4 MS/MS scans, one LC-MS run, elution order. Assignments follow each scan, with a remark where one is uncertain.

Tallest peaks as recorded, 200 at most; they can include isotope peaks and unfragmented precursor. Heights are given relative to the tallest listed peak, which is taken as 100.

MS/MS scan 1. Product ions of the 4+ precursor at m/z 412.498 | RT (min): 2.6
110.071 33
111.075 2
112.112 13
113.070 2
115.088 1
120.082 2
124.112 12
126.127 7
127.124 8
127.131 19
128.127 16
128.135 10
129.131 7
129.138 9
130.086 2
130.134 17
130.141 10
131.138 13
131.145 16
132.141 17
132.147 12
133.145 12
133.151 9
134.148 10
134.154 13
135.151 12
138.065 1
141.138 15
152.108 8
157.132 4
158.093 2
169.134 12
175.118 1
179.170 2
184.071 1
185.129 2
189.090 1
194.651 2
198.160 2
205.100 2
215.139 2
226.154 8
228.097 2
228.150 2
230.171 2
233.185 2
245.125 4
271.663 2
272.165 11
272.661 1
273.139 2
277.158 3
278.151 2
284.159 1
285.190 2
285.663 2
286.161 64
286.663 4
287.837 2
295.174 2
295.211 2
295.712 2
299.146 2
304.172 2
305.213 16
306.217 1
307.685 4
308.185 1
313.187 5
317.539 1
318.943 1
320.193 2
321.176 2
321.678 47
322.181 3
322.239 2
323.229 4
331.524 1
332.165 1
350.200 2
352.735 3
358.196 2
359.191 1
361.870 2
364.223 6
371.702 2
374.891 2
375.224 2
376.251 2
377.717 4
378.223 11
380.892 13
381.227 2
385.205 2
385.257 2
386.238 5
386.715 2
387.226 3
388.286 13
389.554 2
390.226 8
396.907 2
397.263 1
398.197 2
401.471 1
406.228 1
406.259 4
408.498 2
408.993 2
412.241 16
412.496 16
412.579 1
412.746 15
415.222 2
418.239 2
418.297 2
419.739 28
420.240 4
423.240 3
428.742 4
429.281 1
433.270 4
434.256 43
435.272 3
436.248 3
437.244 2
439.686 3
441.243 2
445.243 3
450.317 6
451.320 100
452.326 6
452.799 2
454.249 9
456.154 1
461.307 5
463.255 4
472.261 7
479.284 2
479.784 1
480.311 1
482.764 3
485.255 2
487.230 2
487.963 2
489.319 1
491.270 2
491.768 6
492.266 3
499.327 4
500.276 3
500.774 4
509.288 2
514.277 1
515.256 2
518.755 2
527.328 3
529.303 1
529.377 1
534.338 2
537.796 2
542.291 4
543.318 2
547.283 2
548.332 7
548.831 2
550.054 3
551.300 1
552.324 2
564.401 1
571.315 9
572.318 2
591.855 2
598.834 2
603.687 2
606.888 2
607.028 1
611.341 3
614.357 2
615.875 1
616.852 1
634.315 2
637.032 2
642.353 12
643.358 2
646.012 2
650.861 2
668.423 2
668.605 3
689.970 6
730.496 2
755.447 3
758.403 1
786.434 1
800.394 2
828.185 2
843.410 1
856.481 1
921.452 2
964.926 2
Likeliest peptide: [+304.2071]-EHALTSGT[-18.0106]IK[+304.2071]
How sure: 50%
Could also be: [+304.2071]-EHALT[-18.0106]SGTIK[+304.2071] 30%; [+304.2071]-EHALTS[-18.0106]GTIK[+304.2071] 10%
The fragments leave the site open.
Neutral mass: 1645.963 Da
Fragment matches for the first candidate: 451.320 is y1 +K[+304.2071]; 564.401 is y2 +I; 352.735 is y4^2+ +GT[-18.0106]; 434.256 is b1 +[+304.2071]-E; 571.315 is b2 +H; 286.161 is b2^2+; 642.353 is b3 +A; 321.678 is b3^2+; 378.223 is b4^2+ +L; 856.481 is b5 +T; 428.742 is b5^2+; 472.261 is b6^2+ +S; 500.774 is b7^2+ +G; 542.291 is b8^2+ +T[-18.0106]; 598.834 is b9^2+ +I; 277.158 is b2-H2O^2+; 419.739 is b5-H2O^2+; 463.255 is b6-H2O^2+; 491.768 is b7-H2O^2+; 406.259 is a1; 543.318 is a2; 614.357 is a3; 412.496 is p^4+; 157.132 is int AL-CO; 185.129 is int AL; 215.139 is int LT; 228.097 is int SGT[-18.0106]; 359.191 is int LTSG; 110.071 is immonium H; 305.213 is intact tag; 126.127 is tag reporter; 127.124 is tag reporter; 127.131 is tag reporter; 128.127 is tag reporter; 128.135 is tag reporter; 129.131 is tag reporter; 129.138 is tag reporter; 130.134 is tag reporter; 130.141 is tag reporter; 131.138 is tag reporter; 131.145 is tag reporter; 132.141 is tag reporter; 132.147 is tag reporter; 133.145 is tag reporter; 133.151 is tag reporter; 134.148 is tag reporter; 134.154 is tag reporter; 135.151 is tag reporter; 111.075 is immonium H isotope; 286.663 is b2^2+ isotope; 306.217 is intact tag isotope; 322.181 is b3^2+ isotope; 412.746 is p^4+ isotope; 420.240 is b5-H2O^2+ isotope; 452.326 is y1 isotope; 492.266 is b7-H2O^2+ isotope; 572.318 is b2 isotope; 643.358 is b3 isotope

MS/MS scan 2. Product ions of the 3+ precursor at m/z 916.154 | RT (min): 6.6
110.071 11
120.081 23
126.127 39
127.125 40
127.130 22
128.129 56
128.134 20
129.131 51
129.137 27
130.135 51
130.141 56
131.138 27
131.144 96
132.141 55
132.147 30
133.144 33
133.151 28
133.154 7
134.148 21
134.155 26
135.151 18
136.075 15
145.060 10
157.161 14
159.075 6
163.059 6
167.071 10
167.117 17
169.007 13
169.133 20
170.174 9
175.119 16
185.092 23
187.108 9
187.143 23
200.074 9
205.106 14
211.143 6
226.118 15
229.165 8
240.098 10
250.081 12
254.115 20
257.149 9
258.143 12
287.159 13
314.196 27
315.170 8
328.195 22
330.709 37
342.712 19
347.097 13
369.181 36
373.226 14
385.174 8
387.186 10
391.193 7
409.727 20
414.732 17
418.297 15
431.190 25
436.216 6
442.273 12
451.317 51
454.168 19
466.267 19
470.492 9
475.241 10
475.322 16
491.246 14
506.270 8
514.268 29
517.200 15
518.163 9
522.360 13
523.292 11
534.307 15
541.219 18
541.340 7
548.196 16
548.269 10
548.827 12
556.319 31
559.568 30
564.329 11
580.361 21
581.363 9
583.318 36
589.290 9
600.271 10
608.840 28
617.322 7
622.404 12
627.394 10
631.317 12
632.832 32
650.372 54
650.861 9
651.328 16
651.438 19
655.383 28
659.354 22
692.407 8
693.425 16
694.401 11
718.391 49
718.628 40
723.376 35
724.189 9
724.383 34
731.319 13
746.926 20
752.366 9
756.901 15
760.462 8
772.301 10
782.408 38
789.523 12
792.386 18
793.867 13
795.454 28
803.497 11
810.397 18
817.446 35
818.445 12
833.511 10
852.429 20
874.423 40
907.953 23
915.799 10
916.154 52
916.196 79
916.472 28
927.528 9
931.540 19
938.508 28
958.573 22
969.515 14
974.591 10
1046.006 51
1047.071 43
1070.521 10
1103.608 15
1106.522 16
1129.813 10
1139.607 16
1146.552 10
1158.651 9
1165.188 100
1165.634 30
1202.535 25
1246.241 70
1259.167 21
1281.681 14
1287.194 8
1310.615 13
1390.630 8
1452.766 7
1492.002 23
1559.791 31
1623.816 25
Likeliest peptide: [+304.2071]-HNVYIN[+0.9840]GITYTPVSSTNEK[+304.2071]
How sure: 90%
Could also be: none found
Calculated monoisotopic mass: 2745.4471 Da; Matched intensity: 37%; Neutral mass: 2745.440 Da
Fragment matches: 451.317 is y1 +K[+304.2071]; 580.361 is y2 +E; 694.401 is y3 +N; 795.454 is y4 +T; 969.515 is y6 +SS; 1165.634 is y8 +PV; 583.318 is y8^2+; 442.273 is b1 +[+304.2071]-H; 556.319 is b2 +N; 655.383 is b3 +V; 328.195 is b3^2+; 409.727 is b4^2+ +Y; 931.540 is b5 +I; 466.267 is b5^2+; 608.840 is b8^2+ +N[+0.9840]GI; 659.354 is b9^2+ +T; 756.901 is y11-H2O^2+; 782.408 is b11-H2O^2+; 627.394 is a3; 916.154 is p^3+; 387.186 is int N[+0.9840]GIT; 491.246 is int VYIN[+0.9840]; 110.071 is immonium H; 136.075 is immonium Y; 126.127 is tag reporter; 127.125 is tag reporter; 127.130 is tag reporter; 128.129 is tag reporter; 128.134 is tag reporter; 129.131 is tag reporter; 129.137 is tag reporter; 130.135 is tag reporter; 130.141 is tag reporter; 131.138 is tag reporter; 131.144 is tag reporter; 132.141 is tag reporter; 132.147 is tag reporter; 133.144 is tag reporter; 133.151 is tag reporter; 133.154 is tag reporter; 134.148 is tag reporter; 134.155 is tag reporter; 135.151 is tag reporter; 581.363 is y2 isotope

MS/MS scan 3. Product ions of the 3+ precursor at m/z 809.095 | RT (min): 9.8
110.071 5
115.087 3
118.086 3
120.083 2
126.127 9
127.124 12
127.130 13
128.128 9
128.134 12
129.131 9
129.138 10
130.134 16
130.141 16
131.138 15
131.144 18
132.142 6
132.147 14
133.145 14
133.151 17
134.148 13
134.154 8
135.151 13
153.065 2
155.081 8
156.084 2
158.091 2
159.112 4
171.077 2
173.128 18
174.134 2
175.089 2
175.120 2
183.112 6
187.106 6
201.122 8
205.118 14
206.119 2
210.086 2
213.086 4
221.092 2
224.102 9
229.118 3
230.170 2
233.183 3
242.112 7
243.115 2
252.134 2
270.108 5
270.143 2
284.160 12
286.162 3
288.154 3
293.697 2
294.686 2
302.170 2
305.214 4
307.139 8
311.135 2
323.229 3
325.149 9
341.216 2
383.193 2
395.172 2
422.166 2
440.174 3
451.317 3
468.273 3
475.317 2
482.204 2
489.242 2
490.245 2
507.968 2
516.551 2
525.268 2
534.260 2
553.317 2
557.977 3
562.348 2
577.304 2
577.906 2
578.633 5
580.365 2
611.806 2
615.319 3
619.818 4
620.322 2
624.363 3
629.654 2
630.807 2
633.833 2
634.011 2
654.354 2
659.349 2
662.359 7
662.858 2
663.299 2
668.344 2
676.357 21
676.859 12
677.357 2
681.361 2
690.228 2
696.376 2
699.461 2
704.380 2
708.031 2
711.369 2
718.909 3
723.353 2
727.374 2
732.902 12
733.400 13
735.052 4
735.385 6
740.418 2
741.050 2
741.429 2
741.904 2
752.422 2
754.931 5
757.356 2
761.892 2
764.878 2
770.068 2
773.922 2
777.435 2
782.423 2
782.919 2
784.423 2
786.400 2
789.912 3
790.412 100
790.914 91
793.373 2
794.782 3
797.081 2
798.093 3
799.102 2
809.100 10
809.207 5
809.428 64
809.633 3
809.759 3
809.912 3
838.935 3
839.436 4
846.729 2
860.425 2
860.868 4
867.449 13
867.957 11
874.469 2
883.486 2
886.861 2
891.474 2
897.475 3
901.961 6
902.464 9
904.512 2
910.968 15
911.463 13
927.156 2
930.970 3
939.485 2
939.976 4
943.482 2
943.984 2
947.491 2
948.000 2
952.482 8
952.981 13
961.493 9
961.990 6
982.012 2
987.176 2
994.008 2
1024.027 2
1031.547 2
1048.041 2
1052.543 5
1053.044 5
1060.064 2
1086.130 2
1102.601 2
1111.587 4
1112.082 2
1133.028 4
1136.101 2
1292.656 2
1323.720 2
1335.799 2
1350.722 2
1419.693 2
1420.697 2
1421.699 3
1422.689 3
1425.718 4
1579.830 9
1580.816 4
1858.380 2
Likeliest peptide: [+304.2071]-YC[+57.0215]VRPNSGIIDPGSTVTVSV
How sure: 99%
Could also be: none found
Calculated monoisotopic mass: 2424.2644 Da; Matched intensity: 65%; Neutral mass: 2424.263 Da
Fragment matches: 118.086 is y1 +V; 205.118 is y2 +S; 961.493 is y10; 468.273 is b1 +[+304.2071]-Y; 727.374 is b3 +C[+57.0215]V; 883.486 is b4 +R; 619.818 is b8^2+; 676.357 is b9^2+ +I; 732.902 is b10^2+ +I; 1579.830 is b11 +D; 790.412 is b11^2+; 838.935 is b12^2+ +P; 867.449 is b13^2+ +G; 910.968 is b14^2+ +S; 187.106 is y2-H2O; 943.482 is y10-H2O; 901.961 is b14-H2O^2+; 902.464 is b14-NH3^2+; 952.482 is b15-H2O^2+; 952.981 is b15-NH3^2+; 1052.543 is b17-H2O^2+; 155.081 is int PG; 173.128 is int TV-CO; 183.112 is int TV-H2O; 201.122 is int TV; 213.086 is int DP; 224.102 is int PGS-H2O; 229.118 is int ID; 242.112 is int PGS; 270.108 is int DPG; 270.143 is int STV-H2O; 284.160 is int TVT-H2O; 288.154 is int STV; 302.170 is int TVT; 383.193 is int IDPG; 305.214 is intact tag; 126.127 is tag reporter; 127.124 is tag reporter; 127.130 is tag reporter; 128.128 is tag reporter; 128.134 is tag reporter; 129.131 is tag reporter; 129.138 is tag reporter; 130.134 is tag reporter; 130.141 is tag reporter; 131.138 is tag reporter; 131.144 is tag reporter; 132.142 is tag reporter; 132.147 is tag reporter; 133.145 is tag reporter; 133.151 is tag reporter; 134.148 is tag reporter; 134.154 is tag reporter; 135.151 is tag reporter; 156.084 is int PG isotope; 206.119 is y2 isotope; 243.115 is int PGS isotope; 620.322 is b8^2+ isotope; 676.859 is b9^2+ isotope; 677.357 is b9^2+ 2nd isotope; 733.400 is b10^2+ isotope; 790.914 is b11^2+ isotope; 839.436 is b12^2+ isotope; 867.957 is b13^2+ isotope; 911.463 is b14^2+ isotope; 1053.044 is b17-H2O^2+ isotope

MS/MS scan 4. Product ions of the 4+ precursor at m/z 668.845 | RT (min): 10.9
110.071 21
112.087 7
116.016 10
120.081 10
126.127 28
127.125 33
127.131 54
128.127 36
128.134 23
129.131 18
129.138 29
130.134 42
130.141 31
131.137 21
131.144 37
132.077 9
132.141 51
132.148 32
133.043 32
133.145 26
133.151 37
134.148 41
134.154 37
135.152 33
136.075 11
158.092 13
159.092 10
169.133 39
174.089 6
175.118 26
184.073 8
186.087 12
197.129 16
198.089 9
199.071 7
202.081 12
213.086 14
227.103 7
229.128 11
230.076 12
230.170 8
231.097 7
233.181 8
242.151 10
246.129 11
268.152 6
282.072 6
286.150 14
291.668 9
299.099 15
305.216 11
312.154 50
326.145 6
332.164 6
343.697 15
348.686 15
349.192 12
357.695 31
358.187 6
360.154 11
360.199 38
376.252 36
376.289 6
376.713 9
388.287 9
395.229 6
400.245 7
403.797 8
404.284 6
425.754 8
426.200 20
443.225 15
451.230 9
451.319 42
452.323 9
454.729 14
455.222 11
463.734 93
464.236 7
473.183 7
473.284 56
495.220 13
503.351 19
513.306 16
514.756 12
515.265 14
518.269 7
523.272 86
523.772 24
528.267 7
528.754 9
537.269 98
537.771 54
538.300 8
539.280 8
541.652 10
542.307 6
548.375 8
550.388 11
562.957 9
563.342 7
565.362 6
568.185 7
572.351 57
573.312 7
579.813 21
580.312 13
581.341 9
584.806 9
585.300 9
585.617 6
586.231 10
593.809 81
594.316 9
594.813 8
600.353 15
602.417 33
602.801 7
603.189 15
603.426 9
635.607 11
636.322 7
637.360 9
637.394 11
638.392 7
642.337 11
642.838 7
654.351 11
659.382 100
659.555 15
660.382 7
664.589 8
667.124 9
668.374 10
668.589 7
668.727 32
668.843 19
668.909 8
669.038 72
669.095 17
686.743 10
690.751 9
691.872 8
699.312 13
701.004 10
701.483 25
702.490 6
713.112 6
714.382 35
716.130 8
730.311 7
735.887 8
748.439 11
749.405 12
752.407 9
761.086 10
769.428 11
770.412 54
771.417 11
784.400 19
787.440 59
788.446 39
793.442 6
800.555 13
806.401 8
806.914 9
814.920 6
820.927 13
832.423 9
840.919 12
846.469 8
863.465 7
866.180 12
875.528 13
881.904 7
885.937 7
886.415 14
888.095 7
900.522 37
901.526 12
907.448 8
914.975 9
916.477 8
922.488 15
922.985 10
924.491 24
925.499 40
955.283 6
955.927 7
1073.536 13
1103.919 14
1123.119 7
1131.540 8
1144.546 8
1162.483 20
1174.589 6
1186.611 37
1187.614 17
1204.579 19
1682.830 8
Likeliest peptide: [+304.2071]-AHSNPDFLPVDNC[+57.0215]LQSVLGQR as its M+1 isotope
How sure: 99%
Could also be: none found
Calculated monoisotopic mass: 2670.3509 Da; Matched intensity: 61%; Neutral mass: 2671.351 Da (M+1 peak)
Fragment matches: 175.118 is y1 +R; 360.199 is y3 +GQ; 473.284 is y4 +L; 572.351 is y5 +V; 659.382 is y6 +S; 787.440 is y7 +Q; 900.522 is y8 +L; 1174.589 is y10 +NC[+57.0215]; 376.252 is b1 +[+304.2071]-A; 513.306 is b2 +H; 714.382 is b4 +SN; 357.695 is b4^2+; 463.734 is b6^2+ +PD; 1073.536 is b7 +F; 537.269 is b7^2+; 1186.611 is b8 +L; 593.809 is b8^2+; 642.337 is b9^2+ +P; 691.872 is b10^2+ +V; 806.401 is b12^2+ +DN; 886.415 is b13^2+ +C[+57.0215]; 158.092 is y1-NH3; 286.150 is y2-NH3; 769.428 is y7-H2O; 770.412 is y7-NH3; 291.668 is b3-H2O^2+; 348.686 is b4-H2O^2+; 454.729 is b6-H2O^2+; 455.222 is b6-NH3^2+; 528.267 is b7-H2O^2+; 528.754 is b7-NH3^2+; 584.806 is b8-H2O^2+; 585.300 is b8-NH3^2+; 668.589 is p^4+; 169.133 is int PV-CO; 174.089 is int SN-CO; 184.073 is int SN-H2O; 186.087 is int GQ; 197.129 is int PV; 202.081 is int SN; 213.086 is int PD; 230.076 is int DN; 242.151 is int LQ; 312.154 is int PVD; 360.154 is int PDF; 426.200 is int PVDN; 586.231 is int PVDNC[+57.0215]; 699.312 is int PVDNC[+57.0215]L; 110.071 is immonium H; 112.087 is immonium R-NH3; 120.081 is immonium F; 133.043 is immonium C(cam); 305.216 is intact tag; 126.127 is tag reporter; 127.125 is tag reporter; 127.131 is tag reporter; 128.127 is tag reporter; 128.134 is tag reporter; 129.131 is tag reporter; 129.138 is tag reporter; 130.134 is tag reporter; 130.141 is tag reporter; 131.137 is tag reporter; 131.144 is tag reporter; 132.141 is tag reporter; 132.148 is tag reporter; 133.145 is tag reporter; 133.151 is tag reporter; 134.148 is tag reporter; 134.154 is tag reporter; 135.152 is tag reporter; 349.192 is b4-H2O^2+ isotope; 464.236 is b6^2+ isotope; 537.771 is b7^2+ isotope; 594.316 is b8^2+ isotope; 594.813 is b8^2+ 2nd isotope; 642.838 is b9^2+ isotope; 660.382 is y6 isotope; 668.843 is p^4+ isotope; 669.095 is p^4+ 2nd isotope; 771.417 is y7-NH3 isotope; 788.446 is y7 isotope; 901.526 is y8 isotope; 1187.614 is b8 isotope

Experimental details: Sample species: Homo sapiens. Sample details: run type: fraction series; material: spinal cord tissue; extract: high-pH reversed-phase peptide fraction; fraction: 87. Protein digestion was performed with trypsin. The fragmentation method was HCD, and the measurements were made on Orbitrap Astral.